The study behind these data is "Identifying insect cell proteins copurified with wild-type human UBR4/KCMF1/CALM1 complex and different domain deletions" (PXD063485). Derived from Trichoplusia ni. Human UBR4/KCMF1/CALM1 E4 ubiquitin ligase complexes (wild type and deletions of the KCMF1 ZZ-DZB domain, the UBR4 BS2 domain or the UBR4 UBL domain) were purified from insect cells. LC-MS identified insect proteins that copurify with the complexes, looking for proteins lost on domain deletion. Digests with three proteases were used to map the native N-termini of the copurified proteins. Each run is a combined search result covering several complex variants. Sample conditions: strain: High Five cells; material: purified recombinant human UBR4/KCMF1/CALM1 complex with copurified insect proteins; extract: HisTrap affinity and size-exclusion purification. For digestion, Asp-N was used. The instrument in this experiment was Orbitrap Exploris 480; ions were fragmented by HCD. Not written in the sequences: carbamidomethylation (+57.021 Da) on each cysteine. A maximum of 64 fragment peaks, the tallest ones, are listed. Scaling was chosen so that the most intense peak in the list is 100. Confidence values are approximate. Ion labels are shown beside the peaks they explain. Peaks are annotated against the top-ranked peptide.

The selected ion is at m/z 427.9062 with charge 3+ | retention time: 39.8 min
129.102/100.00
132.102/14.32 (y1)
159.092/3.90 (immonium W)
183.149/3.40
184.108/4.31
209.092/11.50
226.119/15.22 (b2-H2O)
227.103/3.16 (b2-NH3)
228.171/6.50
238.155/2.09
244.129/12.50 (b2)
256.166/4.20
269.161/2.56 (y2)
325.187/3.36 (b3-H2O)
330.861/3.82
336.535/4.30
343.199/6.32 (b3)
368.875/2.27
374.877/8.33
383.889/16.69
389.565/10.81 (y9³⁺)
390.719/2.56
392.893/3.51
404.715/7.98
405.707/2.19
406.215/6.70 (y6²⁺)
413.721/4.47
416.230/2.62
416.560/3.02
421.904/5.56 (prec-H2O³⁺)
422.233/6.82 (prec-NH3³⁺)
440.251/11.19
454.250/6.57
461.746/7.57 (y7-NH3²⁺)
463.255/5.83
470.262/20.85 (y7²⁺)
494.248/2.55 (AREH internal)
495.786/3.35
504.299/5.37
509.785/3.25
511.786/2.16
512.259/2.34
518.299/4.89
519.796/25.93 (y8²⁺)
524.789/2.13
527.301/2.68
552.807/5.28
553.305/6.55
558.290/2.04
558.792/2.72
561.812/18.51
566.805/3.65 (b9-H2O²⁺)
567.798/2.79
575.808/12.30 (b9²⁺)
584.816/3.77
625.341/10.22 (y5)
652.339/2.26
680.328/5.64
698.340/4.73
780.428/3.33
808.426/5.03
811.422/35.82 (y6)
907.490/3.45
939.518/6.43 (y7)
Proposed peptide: DKVKWAREHL 0.99
PTMs: none
Explained intensity: 41%
Protein match: 60S ribosomal protein L3 (LOC113506956, A0A7E5WYP5)
Location: 192-201
Species: Trichoplusia ni
Cleavage: one end was not made by the enzyme
Residues whose order the peaks leave open: A6-E8